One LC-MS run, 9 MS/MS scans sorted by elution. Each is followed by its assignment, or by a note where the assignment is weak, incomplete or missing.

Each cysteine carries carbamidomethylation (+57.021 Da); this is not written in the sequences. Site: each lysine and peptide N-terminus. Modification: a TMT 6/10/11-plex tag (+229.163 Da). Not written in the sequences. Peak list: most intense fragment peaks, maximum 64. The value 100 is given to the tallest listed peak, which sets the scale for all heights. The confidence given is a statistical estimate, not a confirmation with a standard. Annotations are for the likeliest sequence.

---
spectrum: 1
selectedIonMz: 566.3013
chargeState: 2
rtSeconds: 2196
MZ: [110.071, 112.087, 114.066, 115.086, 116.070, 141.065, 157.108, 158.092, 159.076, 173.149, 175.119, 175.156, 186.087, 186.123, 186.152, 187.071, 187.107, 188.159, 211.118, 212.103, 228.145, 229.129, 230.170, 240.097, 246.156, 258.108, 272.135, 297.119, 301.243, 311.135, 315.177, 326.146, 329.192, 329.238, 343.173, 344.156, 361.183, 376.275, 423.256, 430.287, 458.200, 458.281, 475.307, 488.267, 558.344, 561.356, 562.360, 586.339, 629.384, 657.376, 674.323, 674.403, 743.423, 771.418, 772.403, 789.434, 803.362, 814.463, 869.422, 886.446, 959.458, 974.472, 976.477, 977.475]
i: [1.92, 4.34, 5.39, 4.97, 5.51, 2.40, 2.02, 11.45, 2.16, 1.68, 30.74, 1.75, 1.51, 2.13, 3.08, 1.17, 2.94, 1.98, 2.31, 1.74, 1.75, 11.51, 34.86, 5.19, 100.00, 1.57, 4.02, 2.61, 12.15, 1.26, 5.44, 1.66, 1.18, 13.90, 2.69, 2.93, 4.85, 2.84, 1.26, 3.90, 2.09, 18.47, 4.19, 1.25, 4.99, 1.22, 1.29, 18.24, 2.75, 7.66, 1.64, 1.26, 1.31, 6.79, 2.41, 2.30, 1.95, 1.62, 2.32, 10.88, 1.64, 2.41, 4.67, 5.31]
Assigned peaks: 175.119: y1 +R, 246.156: y2 +A, 361.183: y3 +N[Deamidated], 674.323: y6 +QAN, 803.362: y7 +E, 329.238: b1 +V, 458.281: b2 +E, 586.339: b3 +Q, 657.376: b4 +A, 771.418: b5 +N, 886.446: b6 +N[Deamidated], 157.108: y1-H2O, 158.092: y1-NH3, 228.145: y2-H2O, 229.129: y2-NH3, 343.173: y3-H2O, 344.156: y3-NH3, 458.200: y4-NH3, 869.422: b6-NH3, 301.243: a1, 430.287: a2, 558.344: a3, 629.384: a4, 743.423: a5, 159.076: int N[Deamidated]A-CO, 186.087: int AN, 187.071: int N[Deamidated]A, 240.097: int EQ-H2O, 258.108: int EQ, 112.087: Imm-R-NH3, 230.170: tag ion
Top hit: VEQANN[Deamidated]AR
P(correct): 99%

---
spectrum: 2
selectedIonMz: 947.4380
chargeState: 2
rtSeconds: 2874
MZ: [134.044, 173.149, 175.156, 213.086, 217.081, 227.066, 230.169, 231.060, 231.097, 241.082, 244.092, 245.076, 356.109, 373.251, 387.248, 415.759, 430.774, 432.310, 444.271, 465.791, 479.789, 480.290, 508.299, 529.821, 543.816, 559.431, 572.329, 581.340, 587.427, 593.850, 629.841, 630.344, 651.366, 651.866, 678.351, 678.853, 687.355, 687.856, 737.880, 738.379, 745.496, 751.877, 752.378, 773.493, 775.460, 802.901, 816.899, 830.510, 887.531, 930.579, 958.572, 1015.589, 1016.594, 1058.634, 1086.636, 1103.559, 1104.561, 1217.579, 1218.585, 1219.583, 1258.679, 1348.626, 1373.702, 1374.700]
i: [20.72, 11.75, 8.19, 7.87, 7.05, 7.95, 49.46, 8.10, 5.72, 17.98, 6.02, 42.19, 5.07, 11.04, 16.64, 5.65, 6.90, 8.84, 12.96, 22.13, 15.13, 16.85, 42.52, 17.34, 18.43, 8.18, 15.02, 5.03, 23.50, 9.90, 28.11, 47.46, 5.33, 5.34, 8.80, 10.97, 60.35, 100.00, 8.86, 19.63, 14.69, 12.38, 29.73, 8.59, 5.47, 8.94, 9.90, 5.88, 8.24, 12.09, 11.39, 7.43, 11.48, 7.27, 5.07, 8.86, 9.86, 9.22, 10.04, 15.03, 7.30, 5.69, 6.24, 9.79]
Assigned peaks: 134.044: y1 +D, 587.427: b1 +K, 773.493: b3 +GQ[Deamidated], 830.510: b4 +G, 887.531: b5 +G, 958.572: b6 +A, 1015.589: b7 +G, 508.299: b7++, 1086.636: b8 +A, 543.816: b8++, 572.329: b9++ +G, 1258.679: b10 +D, 629.841: b10++, 1373.702: b11 +D, 687.355: b11++, 751.877: b12++ +E, 245.076: y2-H2O, 678.351: b11-H2O++, 559.431: a1, 745.496: a3, 930.579: a6, 1058.634: a8, 244.092: int GQ[Deamidated]G, 230.169: tag ion, 678.853: b11-H2O++ iso1, 687.856: b11++ iso1, 1374.700: b11 iso1
Top hit: KGQ[Deamidated]GGAGAGDDEEED
P(correct): 98%

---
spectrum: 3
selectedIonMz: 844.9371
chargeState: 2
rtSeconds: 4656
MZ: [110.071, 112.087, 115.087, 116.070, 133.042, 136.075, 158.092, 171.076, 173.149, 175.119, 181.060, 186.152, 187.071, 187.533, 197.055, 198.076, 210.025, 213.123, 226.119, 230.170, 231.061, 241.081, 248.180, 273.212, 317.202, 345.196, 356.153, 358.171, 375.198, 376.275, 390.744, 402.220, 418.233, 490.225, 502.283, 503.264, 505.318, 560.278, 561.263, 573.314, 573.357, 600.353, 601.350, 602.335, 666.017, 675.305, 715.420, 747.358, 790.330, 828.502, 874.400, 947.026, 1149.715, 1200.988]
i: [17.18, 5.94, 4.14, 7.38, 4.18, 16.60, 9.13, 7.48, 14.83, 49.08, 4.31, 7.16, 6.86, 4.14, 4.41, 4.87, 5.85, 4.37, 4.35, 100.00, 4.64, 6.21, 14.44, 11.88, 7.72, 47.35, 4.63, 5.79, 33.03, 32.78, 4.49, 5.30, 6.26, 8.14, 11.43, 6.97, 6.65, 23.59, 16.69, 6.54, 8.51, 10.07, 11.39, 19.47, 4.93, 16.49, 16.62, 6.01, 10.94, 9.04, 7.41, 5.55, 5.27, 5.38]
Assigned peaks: 175.119: y1 +R, 375.198: y3 +AE, 560.278: y5 +AN, 675.305: y6 +D, 790.330: y7 +N[Deamidated], 345.196: b1 +N[Deamidated], 503.264: b3 +TG, 602.335: b4 +V, 715.420: b5 +I, 828.502: b6 +L, 158.092: y1-NH3, 358.171: y3-NH3, 317.202: a1, 112.087: Imm-R-NH3, 230.170: tag ion
Top hit: N[Deamidated]TGVILAN[Deamidated]DANAER
P(correct): 60%
Runners-up: N[Deamidated]TGVILANDAN[Deamidated]AER, 40%
The peaks do not settle the modification site.

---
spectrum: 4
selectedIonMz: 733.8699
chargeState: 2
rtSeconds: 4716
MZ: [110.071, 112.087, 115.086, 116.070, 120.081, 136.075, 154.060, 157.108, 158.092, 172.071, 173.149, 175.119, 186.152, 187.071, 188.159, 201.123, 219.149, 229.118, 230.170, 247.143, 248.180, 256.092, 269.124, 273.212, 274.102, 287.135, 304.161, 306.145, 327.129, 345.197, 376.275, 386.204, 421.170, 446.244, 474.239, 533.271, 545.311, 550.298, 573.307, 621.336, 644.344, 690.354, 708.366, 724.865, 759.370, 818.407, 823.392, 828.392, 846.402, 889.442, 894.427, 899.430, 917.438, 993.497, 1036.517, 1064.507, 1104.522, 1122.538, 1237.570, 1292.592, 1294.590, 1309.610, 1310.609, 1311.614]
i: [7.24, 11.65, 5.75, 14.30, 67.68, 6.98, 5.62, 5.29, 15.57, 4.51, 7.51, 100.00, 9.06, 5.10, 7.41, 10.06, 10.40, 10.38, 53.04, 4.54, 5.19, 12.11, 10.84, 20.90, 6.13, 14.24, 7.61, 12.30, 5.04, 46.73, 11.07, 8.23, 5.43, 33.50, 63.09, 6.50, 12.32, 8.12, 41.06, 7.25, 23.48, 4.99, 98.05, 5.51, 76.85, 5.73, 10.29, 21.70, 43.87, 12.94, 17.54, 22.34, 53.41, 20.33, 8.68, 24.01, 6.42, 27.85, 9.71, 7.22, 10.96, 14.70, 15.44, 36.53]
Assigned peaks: 175.119: y1 +R, 304.161: y2 +E, 550.298: y4 +FV, 621.336: y5 +A, 708.366: y6 +S, 823.392: y7 +N[Deamidated], 894.427: y8 +A, 993.497: y9 +V, 1122.538: y10 +Q[Deamidated], 345.197: b1 +D, 474.239: b2 +Q[Deamidated], 573.307: b3 +V, 644.344: b4 +A, 759.370: b5 +N[Deamidated], 846.402: b6 +S, 917.438: b7 +A, 1064.507: b8 +F, 157.108: y1-H2O, 158.092: y1-NH3, 287.135: y2-NH3, 386.204: y3-NH3, 533.271: y4-NH3, 690.354: y6-H2O, 1104.522: y10-H2O, 828.392: b6-H2O, 899.430: b7-H2O, 446.244: a2, 545.311: a3, 818.407: a6, 889.442: a7, 1036.517: a8, 724.865: prec-H2O++, 187.071: int AN[Deamidated], 201.123: int Q[Deamidated]V-CO, 219.149: int FV-CO, 229.118: int Q[Deamidated]V, 247.143: int FV, 256.092: int AN[Deamidated]S-H2O, 274.102: int AN[Deamidated]S, 306.145: int SAF, 421.170: int N[Deamidated]SAF, 112.087: Imm-R-NH3, 120.081: Imm-F, 230.170: tag ion
Top hit: DQ[Deamidated]VAN[Deamidated]SAFVER
P(correct): 99%

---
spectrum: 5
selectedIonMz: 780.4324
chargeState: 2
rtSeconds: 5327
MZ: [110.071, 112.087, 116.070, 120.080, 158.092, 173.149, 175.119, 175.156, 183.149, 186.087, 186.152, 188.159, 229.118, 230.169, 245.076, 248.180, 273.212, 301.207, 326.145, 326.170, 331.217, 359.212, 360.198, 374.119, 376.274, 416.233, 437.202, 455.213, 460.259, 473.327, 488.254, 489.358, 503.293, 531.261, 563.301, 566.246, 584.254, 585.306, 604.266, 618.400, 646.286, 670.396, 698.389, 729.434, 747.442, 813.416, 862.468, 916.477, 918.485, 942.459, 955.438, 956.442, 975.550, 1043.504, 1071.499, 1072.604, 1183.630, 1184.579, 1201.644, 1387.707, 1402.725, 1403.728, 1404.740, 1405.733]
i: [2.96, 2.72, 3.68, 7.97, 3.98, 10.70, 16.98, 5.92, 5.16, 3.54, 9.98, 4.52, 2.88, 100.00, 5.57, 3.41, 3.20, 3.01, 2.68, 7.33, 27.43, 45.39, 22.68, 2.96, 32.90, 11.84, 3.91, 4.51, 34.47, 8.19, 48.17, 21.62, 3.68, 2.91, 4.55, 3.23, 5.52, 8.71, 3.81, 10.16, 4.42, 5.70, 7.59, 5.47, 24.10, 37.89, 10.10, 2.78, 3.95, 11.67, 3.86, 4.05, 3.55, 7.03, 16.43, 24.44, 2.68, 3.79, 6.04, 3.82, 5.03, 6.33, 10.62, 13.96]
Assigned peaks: 376.274: y1 +K, 489.358: y2 +L, 618.400: y3 +E, 747.442: y4 +E, 862.468: y5 +D, 975.550: y6 +L, 1072.604: y7 +P, 1201.644: y8 +Q[Deamidated], 359.212: b1 +E, 488.254: b2 +Q[Deamidated], 585.306: b3 +P, 698.389: b4 +L, 813.416: b5 +D, 942.459: b6 +E, 1071.499: b7 +E, 1184.579: b8 +L, 729.434: y4-H2O, 1183.630: y8-H2O, 331.217: a1, 460.259: a2, 670.396: a4, 1043.504: a7, 229.118: int LD, 245.076: int DE, 326.170: int PLD, 374.119: int DEE, 455.213: int Q[Deamidated]PLD, 584.254: int PLDEE, 230.169: tag ion
Top hit: EQ[Deamidated]PLDEELK
P(correct): 99%

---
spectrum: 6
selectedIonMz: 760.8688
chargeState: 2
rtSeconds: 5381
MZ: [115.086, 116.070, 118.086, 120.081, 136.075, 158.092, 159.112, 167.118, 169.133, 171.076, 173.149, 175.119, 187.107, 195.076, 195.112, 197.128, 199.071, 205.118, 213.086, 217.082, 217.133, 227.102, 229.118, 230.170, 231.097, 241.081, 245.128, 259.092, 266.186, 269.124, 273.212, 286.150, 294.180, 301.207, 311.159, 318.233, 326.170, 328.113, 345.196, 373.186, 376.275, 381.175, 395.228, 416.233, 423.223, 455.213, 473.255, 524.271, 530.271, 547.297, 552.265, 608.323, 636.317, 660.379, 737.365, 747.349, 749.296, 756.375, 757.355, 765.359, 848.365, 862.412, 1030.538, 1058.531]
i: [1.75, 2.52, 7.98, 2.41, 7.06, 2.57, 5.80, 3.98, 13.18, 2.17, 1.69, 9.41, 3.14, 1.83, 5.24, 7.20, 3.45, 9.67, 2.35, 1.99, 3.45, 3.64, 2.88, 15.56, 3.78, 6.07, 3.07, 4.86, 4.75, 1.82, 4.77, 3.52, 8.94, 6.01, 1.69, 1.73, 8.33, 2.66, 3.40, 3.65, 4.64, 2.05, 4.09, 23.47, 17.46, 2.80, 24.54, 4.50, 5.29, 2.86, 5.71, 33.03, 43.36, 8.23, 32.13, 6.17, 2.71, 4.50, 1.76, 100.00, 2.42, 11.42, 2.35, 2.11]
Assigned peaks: 118.086: y1 +V, 205.118: y2 +S, 756.375: y7, 301.207: b1 +A, 416.233: b2 +D, 473.255: b3 +G, 636.317: b4 +Y, 765.359: b5 +E, 862.412: b6 +P, 1058.531: b8 +PV, 187.107: y2-H2O, 747.349: b5-H2O, 273.212: a1, 608.323: a4, 737.365: a5, 1030.538: a8, 167.118: int PP-CO, 169.133: int PV-CO, 195.112: int PP, 197.128: int PV, 199.071: int ES-H2O, 217.082: int ES, 227.102: int EP, 229.118: int VQ[Deamidated], 231.097: int Q[Deamidated]E-CO, 241.081: int Q[Deamidated]E-H2O, 259.092: int Q[Deamidated]E, 294.180: int PPV, 326.170: int PVQ[Deamidated], 423.223: int EPPV, 455.213: int PVQ[Deamidated]E, 552.265: int PPVQ[Deamidated]E, 136.075: Imm-Y, 230.170: tag ion
Top hit: ADGYEPPVQ[Deamidated]ESV
P(correct): 95%

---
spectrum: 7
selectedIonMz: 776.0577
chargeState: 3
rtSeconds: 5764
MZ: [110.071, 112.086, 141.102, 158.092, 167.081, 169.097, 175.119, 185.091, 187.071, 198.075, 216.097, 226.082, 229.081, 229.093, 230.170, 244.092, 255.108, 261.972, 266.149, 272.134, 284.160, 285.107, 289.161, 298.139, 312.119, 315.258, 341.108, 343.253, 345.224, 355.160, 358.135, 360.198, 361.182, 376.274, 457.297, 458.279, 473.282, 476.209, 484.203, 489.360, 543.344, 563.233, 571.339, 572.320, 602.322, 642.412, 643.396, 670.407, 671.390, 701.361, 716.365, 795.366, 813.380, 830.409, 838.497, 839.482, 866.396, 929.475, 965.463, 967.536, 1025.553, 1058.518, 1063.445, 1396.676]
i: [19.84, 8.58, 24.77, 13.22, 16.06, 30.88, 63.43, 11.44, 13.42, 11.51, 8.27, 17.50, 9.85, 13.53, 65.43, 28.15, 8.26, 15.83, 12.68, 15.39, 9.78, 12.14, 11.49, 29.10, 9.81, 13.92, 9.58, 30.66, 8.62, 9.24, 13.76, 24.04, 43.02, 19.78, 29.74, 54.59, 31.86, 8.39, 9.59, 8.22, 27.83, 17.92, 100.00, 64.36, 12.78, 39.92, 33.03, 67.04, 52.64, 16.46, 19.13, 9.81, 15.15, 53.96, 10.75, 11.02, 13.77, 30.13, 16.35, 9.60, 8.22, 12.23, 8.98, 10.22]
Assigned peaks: 175.119: y1 +R, 289.161: y2 +N, 360.198: y3 +A, 473.282: y4 +L, 602.322: y5 +E, 716.365: y6 +N, 830.409: y7 +N, 929.475: y8 +V, 1058.518: y9 +E, 343.253: b1 +I, 457.297: b2 +N, 571.339: b3 +N, 670.407: b4 +V, 838.497: b6 +PA, 967.536: b7 +E, 1396.676: b11, 158.092: y1-NH3, 272.134: y2-NH3, 813.380: y7-NH3, 315.258: a1, 543.344: a3, 642.412: a4, 141.102: int PA-CO, 169.097: int PA, 187.071: int EG, 216.097: int EN-CO, 226.082: int EN-H2O, 229.093: int NN, 244.092: int EN, 298.139: int PAE, 355.160: int PAEG, 358.135: int NNE, 484.203: int PAEGE, 112.086: Imm-R-NH3, 230.170: tag ion
Top hit: INNVPAEGENEVNNELANR picked at isotope +1
P(correct): 80%
Runners-up: INNVPAEGEN[Deamidated]EVNNELANR, 5%

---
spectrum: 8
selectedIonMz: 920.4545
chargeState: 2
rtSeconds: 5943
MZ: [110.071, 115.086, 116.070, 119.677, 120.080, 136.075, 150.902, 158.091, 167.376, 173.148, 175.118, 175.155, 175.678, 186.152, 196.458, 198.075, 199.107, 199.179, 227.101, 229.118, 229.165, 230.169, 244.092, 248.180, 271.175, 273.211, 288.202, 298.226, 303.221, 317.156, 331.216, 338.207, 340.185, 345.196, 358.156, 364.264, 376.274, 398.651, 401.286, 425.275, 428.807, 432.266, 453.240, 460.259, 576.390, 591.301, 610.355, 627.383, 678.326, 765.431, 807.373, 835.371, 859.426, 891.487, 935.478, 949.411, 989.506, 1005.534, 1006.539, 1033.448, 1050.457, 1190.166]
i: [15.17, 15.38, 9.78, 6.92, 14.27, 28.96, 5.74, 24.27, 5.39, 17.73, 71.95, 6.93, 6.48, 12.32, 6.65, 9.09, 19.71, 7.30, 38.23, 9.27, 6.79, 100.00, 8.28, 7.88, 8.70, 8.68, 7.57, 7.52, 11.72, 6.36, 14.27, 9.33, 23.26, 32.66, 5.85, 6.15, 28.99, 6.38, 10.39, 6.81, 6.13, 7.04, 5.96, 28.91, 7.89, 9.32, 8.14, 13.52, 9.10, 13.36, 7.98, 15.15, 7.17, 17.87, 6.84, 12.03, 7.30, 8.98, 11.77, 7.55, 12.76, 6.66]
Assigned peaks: 175.118: y1 +R, 288.202: y2 +L, 401.286: y3 +I, 627.383: y5 +PE, 891.487: y7 +TY, 1005.534: y8 +N, 331.216: b1 +T, 460.259: b2 +E, 591.301: b3 +M, 835.371: b5 +Q[Deamidated]D, 949.411: b6 +N, 1050.457: b7 +T, 158.091: y1-NH3, 271.175: y2-NH3, 610.355: y5-NH3, 303.221: a1, 432.266: a2, 807.373: a5, 340.185: int PEI, 136.075: Imm-Y, 230.169: tag ion
Top hit: TEMQ[Deamidated]DNTYPEILR
P(correct): 95%

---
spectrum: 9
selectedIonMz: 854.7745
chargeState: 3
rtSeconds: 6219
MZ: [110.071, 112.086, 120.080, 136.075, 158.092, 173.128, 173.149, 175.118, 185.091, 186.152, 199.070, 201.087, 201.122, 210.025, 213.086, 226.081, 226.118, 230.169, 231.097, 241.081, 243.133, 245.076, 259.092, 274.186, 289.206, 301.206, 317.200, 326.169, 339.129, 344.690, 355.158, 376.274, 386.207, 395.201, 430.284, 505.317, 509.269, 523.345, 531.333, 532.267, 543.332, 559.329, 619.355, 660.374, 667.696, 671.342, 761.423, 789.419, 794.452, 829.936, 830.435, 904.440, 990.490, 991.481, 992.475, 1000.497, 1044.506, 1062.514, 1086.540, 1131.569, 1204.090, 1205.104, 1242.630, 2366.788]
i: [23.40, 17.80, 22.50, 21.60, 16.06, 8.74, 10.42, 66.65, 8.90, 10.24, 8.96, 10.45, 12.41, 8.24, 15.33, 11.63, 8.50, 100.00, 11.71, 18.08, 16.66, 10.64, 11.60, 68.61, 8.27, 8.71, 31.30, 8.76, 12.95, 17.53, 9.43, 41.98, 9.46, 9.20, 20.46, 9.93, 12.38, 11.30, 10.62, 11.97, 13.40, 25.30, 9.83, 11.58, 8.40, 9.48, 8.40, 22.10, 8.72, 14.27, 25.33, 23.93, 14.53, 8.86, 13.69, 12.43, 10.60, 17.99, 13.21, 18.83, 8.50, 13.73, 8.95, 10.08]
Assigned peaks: 175.118: y1 +R, 274.186: y2 +V, 532.267: y4 +EE, 344.690: y5++ +R, 509.269: y8++ +VTE, 829.936: y14++, 317.200: b1 +S, 430.284: b2 +L, 559.329: b3 +E, 660.374: b4 +T, 789.419: b5 +E, 904.440: b6 +N[Deamidated], 991.481: b7 +S, 1062.514: b8 +A, 158.092: y1-NH3, 386.207: y3-NH3, 671.342: y5-NH3, 1000.497: y8-NH3, 1242.630: y10-NH3, 1044.506: b8-H2O, 289.206: a1, 531.333: a3, 761.423: a5, 173.128: int VT-CO, 201.122: int VT, 213.086: int ET-H2O, 231.097: int ET, 241.081: int EE-H2O, 243.133: int LE, 245.076: int EN[Deamidated], 259.092: int EE, 112.086: Imm-R-NH3, 230.169: tag ion, 830.435: y14++ iso1
Top hit: SLETEN[Deamidated]SALQLQ[Deamidated]VTEREEVR
P(correct): 95%

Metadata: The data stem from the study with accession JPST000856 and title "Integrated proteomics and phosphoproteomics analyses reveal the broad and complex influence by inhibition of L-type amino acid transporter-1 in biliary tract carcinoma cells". Source organism: Homo sapiens. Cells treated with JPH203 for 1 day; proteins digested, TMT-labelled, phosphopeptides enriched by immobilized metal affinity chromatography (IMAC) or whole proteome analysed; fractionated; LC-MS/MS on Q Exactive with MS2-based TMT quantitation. The sample: strain: HuCCT1; material: biliary tract cancer cells; extract: whole proteome. Enzyme used for proteolysis: trypsin. Mass spectrometer: Q Exactive.